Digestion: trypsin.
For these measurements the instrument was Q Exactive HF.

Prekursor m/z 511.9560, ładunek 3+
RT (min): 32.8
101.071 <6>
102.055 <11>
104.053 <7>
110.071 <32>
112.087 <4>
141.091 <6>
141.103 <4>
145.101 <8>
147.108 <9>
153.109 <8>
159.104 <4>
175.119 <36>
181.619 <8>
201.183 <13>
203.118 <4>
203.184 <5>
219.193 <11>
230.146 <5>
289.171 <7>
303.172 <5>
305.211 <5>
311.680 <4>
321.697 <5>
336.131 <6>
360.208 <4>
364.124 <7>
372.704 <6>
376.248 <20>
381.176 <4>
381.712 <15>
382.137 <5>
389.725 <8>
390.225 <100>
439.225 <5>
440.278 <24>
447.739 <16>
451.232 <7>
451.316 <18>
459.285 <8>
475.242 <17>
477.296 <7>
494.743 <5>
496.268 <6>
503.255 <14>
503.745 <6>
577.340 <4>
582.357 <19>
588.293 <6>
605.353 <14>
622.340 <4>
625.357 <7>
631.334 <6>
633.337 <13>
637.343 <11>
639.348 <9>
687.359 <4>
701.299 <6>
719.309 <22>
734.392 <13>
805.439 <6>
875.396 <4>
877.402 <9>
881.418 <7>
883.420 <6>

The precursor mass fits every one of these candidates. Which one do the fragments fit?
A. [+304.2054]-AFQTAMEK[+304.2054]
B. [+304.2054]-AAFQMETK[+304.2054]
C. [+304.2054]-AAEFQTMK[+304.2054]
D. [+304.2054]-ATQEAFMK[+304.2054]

Select D ([+304.2054]-ATQEAFMK[+304.2054]). b and y ions with a match: 2 for A, 2 for B, 3 for C and 7 for D.

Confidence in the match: 99%
Assigned peaks:
- 101.071: Imm-Q
- 102.055: Imm-E
- 104.053: Imm-M
- 305.211: intact tag
- 376.248: b1
- 451.316: y1
- 459.285: b2-H2O
- 477.296: b2
- 582.357: y2
- 605.353: b3
- 734.392: b4
- 805.439: b5